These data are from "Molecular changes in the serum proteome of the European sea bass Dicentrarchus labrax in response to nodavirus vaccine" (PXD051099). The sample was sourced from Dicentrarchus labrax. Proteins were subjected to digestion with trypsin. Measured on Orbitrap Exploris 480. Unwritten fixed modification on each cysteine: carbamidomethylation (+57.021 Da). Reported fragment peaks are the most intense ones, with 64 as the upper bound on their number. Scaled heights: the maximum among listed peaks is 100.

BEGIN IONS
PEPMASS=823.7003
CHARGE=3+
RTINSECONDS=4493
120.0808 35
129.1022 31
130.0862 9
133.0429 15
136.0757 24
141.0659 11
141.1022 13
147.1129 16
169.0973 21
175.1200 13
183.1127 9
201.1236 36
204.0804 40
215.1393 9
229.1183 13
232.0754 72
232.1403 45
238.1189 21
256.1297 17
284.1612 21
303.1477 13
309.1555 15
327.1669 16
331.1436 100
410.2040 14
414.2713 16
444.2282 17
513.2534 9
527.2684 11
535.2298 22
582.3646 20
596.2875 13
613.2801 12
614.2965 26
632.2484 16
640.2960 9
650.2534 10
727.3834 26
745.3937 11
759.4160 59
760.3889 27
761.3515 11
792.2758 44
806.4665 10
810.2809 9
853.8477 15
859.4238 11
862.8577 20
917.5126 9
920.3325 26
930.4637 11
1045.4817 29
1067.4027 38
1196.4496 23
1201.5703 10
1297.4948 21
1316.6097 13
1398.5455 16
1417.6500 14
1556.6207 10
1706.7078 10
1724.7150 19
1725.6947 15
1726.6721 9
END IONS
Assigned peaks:
ion	m/z
Imm-F	120.0808
a1	133.0429
int(PA-CO)	141.1022
int(PA)	169.0973
y1	175.1200
int(SI-H2O)	183.1127
int(SI)	201.1236
a2	204.0804
int(IT)	215.1393
b2	232.0754
y2	232.1403
int(PAS-H2O)	238.1189
int(PAS)	256.1297
a3	303.1477
int(PASA)	327.1669
b3	331.1436
b4	444.2282
b5-H2O	527.2684
y5	535.2298
b6-H2O	614.2965
y6	632.2484
b7-H2O	727.3834
b7	745.3937
y7	792.2758
y16-H2O++	853.8477
y16++	862.8577
y8	920.3325
y9	1067.4027
y10	1196.4496
y11	1297.4948
y12	1398.5455
y14	1556.6207
y16-H2O	1706.7078
y16	1724.7150
Top hit: CAVITSIPASATTEFQCN[Ammonia-loss]GMDGR
Estimated confidence: 75%
Other candidates: none of these, probability 25%
Observed mass: 2468.079 Da